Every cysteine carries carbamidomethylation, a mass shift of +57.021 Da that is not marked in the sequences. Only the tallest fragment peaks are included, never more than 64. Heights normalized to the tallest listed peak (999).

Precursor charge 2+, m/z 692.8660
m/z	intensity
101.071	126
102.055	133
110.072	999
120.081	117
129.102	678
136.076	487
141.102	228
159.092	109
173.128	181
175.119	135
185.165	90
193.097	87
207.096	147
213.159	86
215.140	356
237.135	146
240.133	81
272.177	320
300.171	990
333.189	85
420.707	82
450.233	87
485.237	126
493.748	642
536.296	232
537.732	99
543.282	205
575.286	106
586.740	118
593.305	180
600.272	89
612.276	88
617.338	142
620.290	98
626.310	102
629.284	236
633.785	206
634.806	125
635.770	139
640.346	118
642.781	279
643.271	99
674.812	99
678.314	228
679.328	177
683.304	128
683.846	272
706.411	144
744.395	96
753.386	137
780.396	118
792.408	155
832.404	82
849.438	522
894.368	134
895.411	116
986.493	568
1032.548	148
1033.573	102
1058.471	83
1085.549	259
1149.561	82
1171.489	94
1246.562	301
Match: LWVHGLSKEQTS
Confidence in the match: confident, 99%
Modifications: none
Theoretical neutral mass: 1383.7147 Da
Error: +2.0 ppm
Matched intensity: 50%
Bonds covered: 7 of 11
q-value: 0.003
Neutral mass: 1383.717 Da
Residues whose order the peaks leave open: L1-W2, S7-Q10
Assignments:
101.07 Q immonium
102.06 E immonium
110.07 H immonium
159.09 W immonium
207.10 y2
237.14 internal VH
272.18 a2
300.17 b2
485.24 y9-NH3++
493.75 y9++
536.30 b4
543.28 y10++
640.35 b11++
679.33 y6
683.85 parent-H2O++
706.41 b6
792.41 y7
832.40 y8-NH3
849.44 y8
986.49 y9
1032.55 b9-H2O
1085.55 y10

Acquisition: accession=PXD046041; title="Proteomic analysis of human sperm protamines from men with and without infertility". Species sampled: Homo sapiens. The study assesses protamine isoforms and post-translational modifications in human sperm to find how they differ in infertile men with reduced sperm motility or low sperm count. Sperm from fertile normozoospermic men, infertile asthenozoospermic men and infertile oligoasthenoteratozoospermic men were analysed by top-down and bottom-up LC-MS. These bottom-up runs digest gel-isolated protamine bands with trypsin, chymotrypsin or elastase. Recorded for this sample: material: sperm; extract: acid-extracted protamines, gel bands of protamine 1 and 2. Proteins were proteolysed with trypsin. The experiment used Orbitrap Fusion Lumos as its mass spectrometer.